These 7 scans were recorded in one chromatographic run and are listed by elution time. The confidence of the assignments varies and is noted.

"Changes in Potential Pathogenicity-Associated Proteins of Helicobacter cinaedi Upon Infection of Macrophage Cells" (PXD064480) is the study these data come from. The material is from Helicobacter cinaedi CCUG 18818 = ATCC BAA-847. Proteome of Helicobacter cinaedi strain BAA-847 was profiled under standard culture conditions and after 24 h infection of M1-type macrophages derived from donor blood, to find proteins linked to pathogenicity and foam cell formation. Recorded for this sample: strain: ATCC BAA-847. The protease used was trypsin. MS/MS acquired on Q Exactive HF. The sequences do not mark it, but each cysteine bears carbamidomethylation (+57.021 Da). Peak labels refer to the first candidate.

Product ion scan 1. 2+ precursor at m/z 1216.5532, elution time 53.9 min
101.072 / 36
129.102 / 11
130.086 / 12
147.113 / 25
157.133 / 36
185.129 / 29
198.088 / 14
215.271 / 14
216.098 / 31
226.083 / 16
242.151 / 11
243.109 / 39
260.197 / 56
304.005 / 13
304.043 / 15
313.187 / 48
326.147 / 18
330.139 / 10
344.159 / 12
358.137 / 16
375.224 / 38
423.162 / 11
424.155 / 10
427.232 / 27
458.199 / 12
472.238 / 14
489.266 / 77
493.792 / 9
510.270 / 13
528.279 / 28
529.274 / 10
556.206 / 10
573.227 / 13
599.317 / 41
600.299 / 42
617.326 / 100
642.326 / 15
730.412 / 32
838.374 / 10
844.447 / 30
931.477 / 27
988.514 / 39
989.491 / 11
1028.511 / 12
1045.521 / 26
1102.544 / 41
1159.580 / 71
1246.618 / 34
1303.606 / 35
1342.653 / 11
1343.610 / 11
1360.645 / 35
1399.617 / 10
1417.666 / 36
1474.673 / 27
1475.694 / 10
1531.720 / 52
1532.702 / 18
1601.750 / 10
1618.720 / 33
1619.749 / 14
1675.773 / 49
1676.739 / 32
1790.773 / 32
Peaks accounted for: imm(Q) (101.072), y1-18 (129.102), y1-17 (130.086), y1 (147.113), a2 (157.133), b2 (185.129), NT-18 internal (198.088), NT internal (216.098), LQ internal (242.151), QN internal (243.109), y2 (260.197), b3 (313.187), QNT-18 internal (326.147), NTN internal (330.139), QNT internal (344.159), QND internal (358.137), y3 (375.224), b4 (427.232), QNTN internal (458.199), y4-17 (472.238), y4 (489.266), b5-18 (510.270), b5 (528.279), y5-18 (599.317), y5-17 (600.299), y5 (617.326), b6 (642.326), y6 (730.412), y20^2+ (838.374), y7 (844.447), y8 (931.477), y9 (988.514), y10-17 (1028.511), y10 (1045.521), y11 (1102.544), y12 (1159.580), y13 (1246.618), y14 (1303.606), y15-18 (1342.653), y15-17 (1343.610), y15 (1360.645), y16 (1417.666), y17 (1474.673), y18 (1531.720), y19 (1618.720), y20 (1675.773), y21 (1790.773)
Possible sequences:
* ALQNTNN[Deamidated]GSGGGGGSGGGGSNIQNDLK (probable, 90%)
Modifications: deamidation on N7; Cleavages seen: 25 of 26; Observed mass: 2431.092 Da

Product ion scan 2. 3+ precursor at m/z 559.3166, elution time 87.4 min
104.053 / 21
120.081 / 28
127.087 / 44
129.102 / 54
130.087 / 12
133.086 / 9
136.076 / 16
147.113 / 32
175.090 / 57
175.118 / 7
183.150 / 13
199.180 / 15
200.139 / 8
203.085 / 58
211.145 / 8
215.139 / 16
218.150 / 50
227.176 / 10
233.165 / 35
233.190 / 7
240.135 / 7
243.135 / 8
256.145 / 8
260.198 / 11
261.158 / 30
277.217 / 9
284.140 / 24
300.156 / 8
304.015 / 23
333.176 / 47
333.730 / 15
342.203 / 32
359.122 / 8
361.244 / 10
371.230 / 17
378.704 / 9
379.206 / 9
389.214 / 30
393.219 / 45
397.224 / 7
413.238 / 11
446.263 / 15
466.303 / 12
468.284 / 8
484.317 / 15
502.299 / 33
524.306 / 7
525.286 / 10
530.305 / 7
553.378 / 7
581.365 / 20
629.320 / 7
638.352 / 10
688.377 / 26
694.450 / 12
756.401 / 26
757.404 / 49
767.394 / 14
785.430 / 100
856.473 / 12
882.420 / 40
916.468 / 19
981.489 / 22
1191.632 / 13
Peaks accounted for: y1-18 (129.102), y1-17 (130.087), imm(Y) (136.076), y1 (147.113), a2 (215.139), b2 (243.135), y2 (260.198), DEN internal (359.122), y3 (361.244), b3 (371.230), b8-17^2+ (446.263), b4-18 (466.303), EKLP internal (468.284), b4 (484.317), y4 (524.306), b5 (581.365), y5 (638.352), b6 (694.450), b13-17^2+ (756.401), y6 (767.394), y7 (882.420), y8 (981.489), y10 (1191.632)
Possible sequences:
* IEKLPIVDENYTLK as its M+1 isotope (secure, 99%)
Modifications: none; Cleavages seen: 12 of 13; Observed mass: 1674.928 Da (M+1 peak)

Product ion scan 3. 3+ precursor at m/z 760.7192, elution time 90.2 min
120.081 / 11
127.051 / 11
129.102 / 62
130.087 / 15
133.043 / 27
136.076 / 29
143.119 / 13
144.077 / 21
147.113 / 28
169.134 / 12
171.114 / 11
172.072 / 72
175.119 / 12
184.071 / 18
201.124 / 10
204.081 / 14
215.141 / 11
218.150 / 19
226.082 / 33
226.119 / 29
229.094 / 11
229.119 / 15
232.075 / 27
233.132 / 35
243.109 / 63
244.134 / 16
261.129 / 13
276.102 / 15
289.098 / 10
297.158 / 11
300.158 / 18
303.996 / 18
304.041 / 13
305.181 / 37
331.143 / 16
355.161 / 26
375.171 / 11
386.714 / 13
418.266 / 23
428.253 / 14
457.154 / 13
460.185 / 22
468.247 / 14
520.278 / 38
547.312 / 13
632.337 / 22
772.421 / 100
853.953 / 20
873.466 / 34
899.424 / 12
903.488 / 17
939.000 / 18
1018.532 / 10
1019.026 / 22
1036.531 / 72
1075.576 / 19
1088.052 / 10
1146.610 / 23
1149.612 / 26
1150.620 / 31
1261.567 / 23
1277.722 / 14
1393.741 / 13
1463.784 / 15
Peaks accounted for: y1-18 (129.102), y1-17 (130.087), imm(C(cam)) (133.043), imm(Y) (136.076), AV-28 internal (143.119), a2 (144.077), y1 (147.113), AV internal (171.114), b2 (172.072), y2-17 (201.124), AC-28 internal (204.081), y2 (218.150), b3-17 (226.082), PQ internal (226.119), VE internal (229.119), AC internal (232.075), b3 (243.109), GAC internal (289.098), AVE internal (300.158), y3 (305.181), CAV internal (331.143), PQE internal (355.161), y7^2+ (386.714), y4 (418.266), IADK internal (428.253), b5-17 (457.154), CAVE internal (460.185), PQEI internal (468.247), DKIY internal (520.278), y5 (547.312), y7 (772.421), y8 (873.466), y18^2+ (1018.532), y18^2+ M+1 (1019.026), y9 (1036.531), y10 (1149.612), y10 M+1 (1150.620), y11 (1277.722), y13 (1463.784)
Possible sequences:
* NGACAVEIADKIYTPQEISAK as its M+2 isotope (secure, 99%)
Modifications: only the fixed ones; Cleavages seen: 13 of 20; Observed mass: 2279.136 Da (M+2 peak)

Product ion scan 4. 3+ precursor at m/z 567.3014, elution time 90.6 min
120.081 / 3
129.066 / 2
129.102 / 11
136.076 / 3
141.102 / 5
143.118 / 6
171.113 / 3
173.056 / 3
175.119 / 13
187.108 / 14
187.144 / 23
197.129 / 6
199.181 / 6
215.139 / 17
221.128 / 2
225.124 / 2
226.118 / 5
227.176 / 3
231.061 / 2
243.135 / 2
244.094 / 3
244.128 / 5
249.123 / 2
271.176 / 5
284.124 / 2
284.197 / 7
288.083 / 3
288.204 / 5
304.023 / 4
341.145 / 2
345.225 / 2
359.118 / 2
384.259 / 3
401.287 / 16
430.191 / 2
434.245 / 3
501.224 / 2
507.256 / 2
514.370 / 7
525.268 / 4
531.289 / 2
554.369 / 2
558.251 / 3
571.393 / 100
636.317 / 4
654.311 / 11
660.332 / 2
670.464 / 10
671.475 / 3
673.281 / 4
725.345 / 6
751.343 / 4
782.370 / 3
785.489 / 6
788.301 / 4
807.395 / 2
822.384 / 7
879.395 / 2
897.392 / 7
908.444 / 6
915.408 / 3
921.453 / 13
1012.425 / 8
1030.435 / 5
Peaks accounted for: AG internal (129.066), GI-28 internal (143.118), GI internal (171.113), GD internal (173.056), y1 (175.119), IL-28 internal (199.181), a2 (215.139), b2-18 (225.124), IL internal (227.176), DN[Deamidated] internal (231.061), b2 (243.135), AGD internal (244.094), DK internal (244.128), y2-17 (271.176), GIL internal (284.197), GDN[Deamidated] internal (288.083), y2 (288.204), AGDN[Deamidated] internal (359.118), y3-17 (384.259), y3 (401.287), DKGE internal (430.191), y4 (514.370), b5-18 (525.268), y5-17 (554.369), y5 (571.393), b6-18 (654.311), y6 (670.464), b7-18 (725.345), b8-18 (782.370), y7 (785.489), b9-18 (897.392), b9 (915.408), b10-18 (1012.425), b10 (1030.435)
Possible sequences:
* ELDKGEAGDN[Deamidated]VGILLR (secure, 99%)
Modifications: deamidation on N10; Cleavages seen: 8 of 15; Observed mass: 1698.882 Da

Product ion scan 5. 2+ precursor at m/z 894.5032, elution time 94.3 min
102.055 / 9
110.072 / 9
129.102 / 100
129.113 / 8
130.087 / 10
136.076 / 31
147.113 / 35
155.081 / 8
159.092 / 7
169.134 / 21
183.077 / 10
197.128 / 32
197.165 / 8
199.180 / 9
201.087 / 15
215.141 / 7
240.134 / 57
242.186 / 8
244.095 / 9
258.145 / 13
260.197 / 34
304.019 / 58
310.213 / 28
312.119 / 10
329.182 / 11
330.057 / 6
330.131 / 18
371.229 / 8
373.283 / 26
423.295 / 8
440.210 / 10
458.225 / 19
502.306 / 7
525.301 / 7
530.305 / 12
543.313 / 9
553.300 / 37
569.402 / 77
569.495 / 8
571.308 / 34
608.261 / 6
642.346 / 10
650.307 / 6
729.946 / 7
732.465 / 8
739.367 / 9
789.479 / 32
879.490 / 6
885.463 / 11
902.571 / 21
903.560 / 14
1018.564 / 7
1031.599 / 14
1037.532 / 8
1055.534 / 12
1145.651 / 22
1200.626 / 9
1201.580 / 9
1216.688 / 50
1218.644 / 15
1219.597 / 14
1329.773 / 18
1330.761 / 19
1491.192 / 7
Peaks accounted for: a1 (102.055), y1-18 (129.102), y1-17 (130.087), imm(Y) (136.076), y1 (147.113), PV-28 internal (169.134), b2-18 (183.077), PV internal (197.128), b2 (201.087), EK-18 internal (240.134), y2-18 (242.186), EK internal (258.145), y2 (260.197), PVI internal (310.213), b3-18 (312.119), AEK internal (329.182), b3 (330.131), EKI internal (371.229), y3 (373.283), PVIL internal (423.295), b4-18 (440.210), b4 (458.225), a5 (543.313), b5-18 (553.300), y5 (569.402), b5 (571.308), b6 (642.346), y6 (732.465), b7-17 (739.367), y7 (789.479), y8 (902.571), y9 (1031.599), b10-18 (1037.532), b10 (1055.534), y10 (1145.651), b11-17 (1201.580), y11 (1216.688), y12 (1329.773)
Possible sequences:
* EAEKIANEIGYPVILK as its M+1 isotope (secure, 99%)
Modifications: none; Cleavages seen: 13 of 15; Observed mass: 1786.992 Da (M+1 peak)

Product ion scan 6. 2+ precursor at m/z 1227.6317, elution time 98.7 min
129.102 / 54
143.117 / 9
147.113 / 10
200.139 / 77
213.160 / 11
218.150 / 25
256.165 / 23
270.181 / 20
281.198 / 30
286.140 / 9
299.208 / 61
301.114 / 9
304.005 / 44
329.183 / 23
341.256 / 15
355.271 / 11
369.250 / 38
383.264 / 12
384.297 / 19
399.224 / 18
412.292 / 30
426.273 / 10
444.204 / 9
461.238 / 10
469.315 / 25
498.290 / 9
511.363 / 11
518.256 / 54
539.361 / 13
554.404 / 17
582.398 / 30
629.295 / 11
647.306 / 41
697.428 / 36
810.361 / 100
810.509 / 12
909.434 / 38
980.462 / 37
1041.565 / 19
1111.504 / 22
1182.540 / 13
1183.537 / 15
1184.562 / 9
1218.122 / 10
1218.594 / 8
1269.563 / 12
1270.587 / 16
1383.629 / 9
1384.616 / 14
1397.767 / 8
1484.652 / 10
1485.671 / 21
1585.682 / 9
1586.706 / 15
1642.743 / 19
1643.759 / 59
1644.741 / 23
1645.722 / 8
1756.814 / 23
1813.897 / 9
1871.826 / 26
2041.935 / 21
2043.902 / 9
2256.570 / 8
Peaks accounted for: y1-18 (129.102), y1 (147.113), b2 (200.139), VI internal (213.160), y2 (218.150), VIG internal (270.181), b3-18 (281.198), GID internal (286.140), b3 (299.208), EGN internal (301.114), y3-18 (329.183), KVI internal (341.256), VIGI internal (383.264), a4 (384.297), IGID internal (399.224), b4 (412.292), y4-17 (444.204), y4 (461.238), b5 (469.315), y5 (518.256), a6 (554.404), b6 (582.398), y6-18 (629.295), y6 (647.306), b7 (697.428), y7 (810.361), b8 (810.509), y8 (909.434), y9 (980.462), y10 (1111.504), y11 (1182.540), y11 M+1 (1183.537), precursor-18^2+ (1218.122), precursor-17^2+ (1218.594), y12 (1269.563), y13 (1384.616), y14 (1485.671), y15 (1586.706), y17 (1756.814), y18 (1871.826), y20 (2041.935)
Possible sequences:
* AKVIGIDLGTTN[Deamidated]SAMAVYEGNEAK as its M+1 isotope (uncertain, 55%)
* AKVIGIDLGTTNSAMAVYEGNEAK as its M+2 isotope (outside chance, 35%)
A deamidated peptide is hard to tell from a heavier isotope of the unmodified one.
Observed mass: 2453.249 Da (M+1 peak)

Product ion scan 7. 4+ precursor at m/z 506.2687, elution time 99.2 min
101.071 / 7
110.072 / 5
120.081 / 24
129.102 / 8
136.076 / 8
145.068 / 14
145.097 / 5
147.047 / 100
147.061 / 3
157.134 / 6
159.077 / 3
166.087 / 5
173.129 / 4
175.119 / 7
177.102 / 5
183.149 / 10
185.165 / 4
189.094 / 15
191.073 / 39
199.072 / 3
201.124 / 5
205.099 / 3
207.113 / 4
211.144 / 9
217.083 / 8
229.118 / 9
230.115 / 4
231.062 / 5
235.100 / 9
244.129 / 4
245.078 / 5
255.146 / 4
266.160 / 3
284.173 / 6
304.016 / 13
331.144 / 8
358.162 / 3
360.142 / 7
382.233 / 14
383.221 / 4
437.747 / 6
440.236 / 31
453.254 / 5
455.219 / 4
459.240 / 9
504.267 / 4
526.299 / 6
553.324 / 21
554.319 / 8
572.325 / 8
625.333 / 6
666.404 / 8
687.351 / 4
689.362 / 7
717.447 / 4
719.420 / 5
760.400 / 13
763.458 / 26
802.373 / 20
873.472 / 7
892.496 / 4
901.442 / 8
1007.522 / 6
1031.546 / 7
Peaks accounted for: imm(H) (110.072), b2^2+ (145.068), y1 (175.119), CGL internal (331.144), IDE internal (358.162), y7^2+ (382.233), y3 (383.221), y8-18^2+ (437.747), y4 (440.236), b4 (459.240), y9^2+ (504.267), y5 (553.324), b5-18 (554.319), b5 (572.325), y6 (666.404), b6 (687.351), y7 (763.458), b7 (802.373), y8 (892.496), b8 (901.442), y9 (1007.522)
Possible sequences:
* KCGLIDDVIDEPLIGAHR as its M+1 isotope (secure, 99%)
Modifications: only the fixed ones; Cleavages seen: 14 of 17; Observed mass: 2021.046 Da (M+1 peak)